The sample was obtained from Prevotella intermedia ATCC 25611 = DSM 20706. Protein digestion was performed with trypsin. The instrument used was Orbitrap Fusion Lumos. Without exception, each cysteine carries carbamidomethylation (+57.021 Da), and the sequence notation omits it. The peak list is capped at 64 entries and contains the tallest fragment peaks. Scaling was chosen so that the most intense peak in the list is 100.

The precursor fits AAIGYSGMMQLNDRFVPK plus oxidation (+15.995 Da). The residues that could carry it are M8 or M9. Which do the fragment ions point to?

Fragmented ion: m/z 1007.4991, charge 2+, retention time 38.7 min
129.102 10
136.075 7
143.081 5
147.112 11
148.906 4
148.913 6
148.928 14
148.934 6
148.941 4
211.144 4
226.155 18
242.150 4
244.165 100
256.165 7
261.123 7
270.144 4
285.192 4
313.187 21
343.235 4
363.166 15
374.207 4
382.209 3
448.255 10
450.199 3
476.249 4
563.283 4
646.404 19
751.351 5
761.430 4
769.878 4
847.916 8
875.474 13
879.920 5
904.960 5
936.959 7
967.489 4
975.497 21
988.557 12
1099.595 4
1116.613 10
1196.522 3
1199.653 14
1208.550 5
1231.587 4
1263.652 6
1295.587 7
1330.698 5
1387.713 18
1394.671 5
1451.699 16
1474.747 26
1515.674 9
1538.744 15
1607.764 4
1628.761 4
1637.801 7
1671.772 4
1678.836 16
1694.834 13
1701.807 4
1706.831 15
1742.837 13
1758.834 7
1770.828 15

AAIGYSGMM(+15.99)QLNDRFVPK, with M9 as the site. Ion evidence (b8+ at 751.351 and y10+ at 1263.652) fits M9, not M8.

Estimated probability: 0.98
Annotated peaks: 147.112 = y1+, 244.165 = y2+, 343.235 = y3+, 646.404 = y5+, 761.430 = y6+, 875.474 = y7+, 988.557 = y8+, 1116.613 = y9+, 1263.652 = y10+, 1451.699 = y12+, 1538.744 = y13+, 769.878 = y13++, 1701.807 = y14+, 1758.834 = y15+, 879.920 = y15++, 143.081 = b2+, 256.165 = b3+, 313.187 = b4+, 476.249 = b5+, 563.283 = b6+, 751.351 = b8+, 1671.772 = b15+, 1770.828 = b16+, 129.102 = y1-H2O+, 226.155 = y2-H2O+, 1099.595 = y9-NH3+, 1199.653 = y10-CH4SO+, 1330.698 = y11-CH4SO+, 1387.713 = y12-CH4SO+, 1474.747 = y13-CH4SO+, 1637.801 = y14-CH4SO+, 1694.834 = y15-CH4SO+, 847.916 = y15-CH4SO++, 1607.764 = b15-CH4SO+, 1706.831 = b16-CH4SO+, 285.192 = a4+, 448.255 = a5+, 1742.837 = a16+, 975.497 = precursor-CH4SO++, 242.150 = int QL, 136.075 = imm(Y)